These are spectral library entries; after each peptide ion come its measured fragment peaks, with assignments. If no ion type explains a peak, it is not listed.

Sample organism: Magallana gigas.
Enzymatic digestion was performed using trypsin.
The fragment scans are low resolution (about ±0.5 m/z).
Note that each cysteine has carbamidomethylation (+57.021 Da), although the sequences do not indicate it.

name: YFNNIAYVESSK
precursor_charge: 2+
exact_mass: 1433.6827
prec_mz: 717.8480
mass_to_charge: [783.39, 708.66, 652.33, 784.41, 1124.52, 635.27, 706.35, 549.28, 450.26, 896.33, 1010.48, 1125.55, 283.24, 624.29, 869.47, 705.39, 968.47, 539.23, 653.34, 522.20]
y: [100, 36, 30, 27, 25, 19, 16, 13, 13, 12, 12, 9, 9, 8, 8, 8, 7, 6, 6, 6]
annotation: ["y7", "p-H2O++", "b5", "y7 13C", "y10", "b5-NH3", "b6-NH3", "y5", "y4", "y8", "y9", "y10 13C", "a2", "a5", "b7-NH3", "b6-H2O", "b8-NH3", "b4", "b5 13C", "b4-NH3"]
How sure: 0.99